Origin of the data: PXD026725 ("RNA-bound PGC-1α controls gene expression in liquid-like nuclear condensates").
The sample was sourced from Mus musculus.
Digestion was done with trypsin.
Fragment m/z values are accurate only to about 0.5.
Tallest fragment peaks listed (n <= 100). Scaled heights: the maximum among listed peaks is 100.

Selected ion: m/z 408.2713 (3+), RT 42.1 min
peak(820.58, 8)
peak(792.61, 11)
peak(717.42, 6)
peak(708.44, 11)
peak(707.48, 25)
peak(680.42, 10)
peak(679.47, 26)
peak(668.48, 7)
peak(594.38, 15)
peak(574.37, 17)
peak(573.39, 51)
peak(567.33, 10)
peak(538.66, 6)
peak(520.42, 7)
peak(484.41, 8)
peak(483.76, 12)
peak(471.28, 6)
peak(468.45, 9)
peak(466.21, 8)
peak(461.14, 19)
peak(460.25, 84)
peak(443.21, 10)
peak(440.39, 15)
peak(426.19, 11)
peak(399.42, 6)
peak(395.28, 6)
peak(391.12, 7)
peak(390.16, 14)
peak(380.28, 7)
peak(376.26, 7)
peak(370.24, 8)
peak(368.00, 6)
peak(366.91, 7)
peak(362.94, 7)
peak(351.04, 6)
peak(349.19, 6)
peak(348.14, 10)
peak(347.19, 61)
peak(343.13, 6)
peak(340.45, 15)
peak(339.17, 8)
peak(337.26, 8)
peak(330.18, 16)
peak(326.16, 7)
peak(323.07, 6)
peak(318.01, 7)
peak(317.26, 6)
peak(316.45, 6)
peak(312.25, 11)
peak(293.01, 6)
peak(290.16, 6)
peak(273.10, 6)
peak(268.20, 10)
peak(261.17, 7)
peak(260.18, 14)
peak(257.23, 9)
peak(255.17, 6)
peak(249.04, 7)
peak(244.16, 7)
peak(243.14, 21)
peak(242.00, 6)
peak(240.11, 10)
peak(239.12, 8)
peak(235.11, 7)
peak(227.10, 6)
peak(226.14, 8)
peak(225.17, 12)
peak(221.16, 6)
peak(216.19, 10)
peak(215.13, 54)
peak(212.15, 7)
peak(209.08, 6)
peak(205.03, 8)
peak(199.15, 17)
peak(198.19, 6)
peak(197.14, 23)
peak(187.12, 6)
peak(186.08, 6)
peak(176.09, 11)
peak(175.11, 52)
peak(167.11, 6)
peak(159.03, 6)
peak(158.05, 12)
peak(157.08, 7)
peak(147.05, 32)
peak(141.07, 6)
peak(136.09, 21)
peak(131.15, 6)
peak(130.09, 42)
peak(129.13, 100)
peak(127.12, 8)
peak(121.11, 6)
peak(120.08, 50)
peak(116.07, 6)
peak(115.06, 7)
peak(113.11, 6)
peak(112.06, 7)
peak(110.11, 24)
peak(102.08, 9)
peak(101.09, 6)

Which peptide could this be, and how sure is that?
KQPLRGIGILK
Posterior probability: 0.99
Other possibilities: nothing close

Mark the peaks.
a1: 101.09
y1-H2O or b2 2+: 129.13
y1: 147.05
b2-NH3: 240.11
y2-NH3: 243.14
b2: 257.23
y2: 260.18
b5 2+: 312.25
y9 2+: 483.76

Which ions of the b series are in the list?
b2 and b5.

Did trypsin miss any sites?
Number missed: 2, directly after K1 and R5.

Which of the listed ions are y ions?
y1, y2 and y9.